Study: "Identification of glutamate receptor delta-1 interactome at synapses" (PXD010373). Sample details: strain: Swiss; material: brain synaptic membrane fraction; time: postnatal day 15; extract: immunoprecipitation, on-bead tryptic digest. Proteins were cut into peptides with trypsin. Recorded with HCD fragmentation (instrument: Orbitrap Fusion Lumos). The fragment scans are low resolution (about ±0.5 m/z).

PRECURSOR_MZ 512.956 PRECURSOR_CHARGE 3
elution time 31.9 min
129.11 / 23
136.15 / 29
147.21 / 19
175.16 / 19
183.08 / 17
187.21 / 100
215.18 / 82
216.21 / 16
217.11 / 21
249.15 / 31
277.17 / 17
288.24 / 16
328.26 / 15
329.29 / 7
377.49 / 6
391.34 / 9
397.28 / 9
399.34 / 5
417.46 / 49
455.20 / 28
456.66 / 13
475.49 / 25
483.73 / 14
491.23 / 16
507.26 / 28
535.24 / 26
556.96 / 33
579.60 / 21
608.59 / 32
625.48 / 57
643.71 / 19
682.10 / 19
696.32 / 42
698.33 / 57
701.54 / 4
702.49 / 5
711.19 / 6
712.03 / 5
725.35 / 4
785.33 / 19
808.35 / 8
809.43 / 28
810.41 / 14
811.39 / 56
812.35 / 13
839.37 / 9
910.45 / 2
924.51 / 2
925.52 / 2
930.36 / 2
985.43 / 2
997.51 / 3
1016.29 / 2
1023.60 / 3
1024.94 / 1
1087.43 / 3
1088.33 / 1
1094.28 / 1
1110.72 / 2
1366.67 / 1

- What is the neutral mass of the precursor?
  By the relation M = (m/z − 1.00728) × 3, M is 1535.846 Da.

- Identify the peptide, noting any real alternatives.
  SSIHVTRLEPELR
Certainty: confident, 99%
Could also be: -

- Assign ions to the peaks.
  417.46 → y3+
643.71 → y5+
456.66 → y7++
556.96 → y9++
725.35 → y12++
391.34 → b7++
1023.60 → b9+
399.34 → y3-H2O+
147.21 → a2+
397.28 → a4+
175.16 → y1+ or b2+
288.24 → y2+ or b3+
455.20 → b12+++ or y11+++
682.10 → y11++ or b12++